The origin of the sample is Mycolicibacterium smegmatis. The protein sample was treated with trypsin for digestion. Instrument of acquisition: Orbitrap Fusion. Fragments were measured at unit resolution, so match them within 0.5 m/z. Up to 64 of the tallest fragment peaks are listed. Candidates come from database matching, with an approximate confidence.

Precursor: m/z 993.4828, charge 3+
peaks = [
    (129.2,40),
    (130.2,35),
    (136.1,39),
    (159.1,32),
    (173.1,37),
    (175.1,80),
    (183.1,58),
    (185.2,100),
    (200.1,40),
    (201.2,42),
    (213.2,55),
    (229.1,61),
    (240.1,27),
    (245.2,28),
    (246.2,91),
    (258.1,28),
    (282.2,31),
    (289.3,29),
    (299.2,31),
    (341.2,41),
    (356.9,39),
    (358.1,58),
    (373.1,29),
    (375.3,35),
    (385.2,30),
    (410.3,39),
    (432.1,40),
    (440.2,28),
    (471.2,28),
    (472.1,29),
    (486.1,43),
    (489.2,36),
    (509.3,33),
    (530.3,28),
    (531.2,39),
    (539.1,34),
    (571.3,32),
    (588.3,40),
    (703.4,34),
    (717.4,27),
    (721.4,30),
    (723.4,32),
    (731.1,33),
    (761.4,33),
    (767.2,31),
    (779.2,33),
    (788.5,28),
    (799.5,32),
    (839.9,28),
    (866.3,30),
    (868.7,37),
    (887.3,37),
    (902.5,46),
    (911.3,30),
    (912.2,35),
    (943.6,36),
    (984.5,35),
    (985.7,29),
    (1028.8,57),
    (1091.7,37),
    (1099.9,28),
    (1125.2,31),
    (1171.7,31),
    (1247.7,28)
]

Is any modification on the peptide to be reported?
No, nothing to report.

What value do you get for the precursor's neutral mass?
Using (m/z − 1.00728) × 3, the mass is 2977.427 Da.

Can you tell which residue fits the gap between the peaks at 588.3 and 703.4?
The two peaks differ by 115.1; this matches aspartate (D), residue mass 115.0.

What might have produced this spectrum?
LDEQPLAGVAVIVGDSETGTDAHDVGADAR (99%)

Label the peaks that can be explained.
mz,ion
175.1,y1
246.2,y2
432.1,y4
489.2,y5
245.2,y5++
588.3,y6
703.4,y7
911.3,y9
887.3,y18++
943.6,y19++
1028.8,y21++
799.5,y25+++
229.1,b2
358.1,b3
471.2,y5-H2O
472.1,y5-NH3
201.2,a2

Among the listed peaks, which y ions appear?
y1, y2, y4, y5, y6, y7, y9, y18, y19, y21 and y25.

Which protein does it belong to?
Mycocerosic acid synthase-like polyketide synthase (pks5, A0R1E8), residues 1266 to 1295 (not unique: other genes encoding it, 1).

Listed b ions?
b2 and b3.

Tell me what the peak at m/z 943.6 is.
m/z 943.6 is due to y19++, that is, the last 19 residues (IVGDSETGTDAHDVGADAR), charge 2+.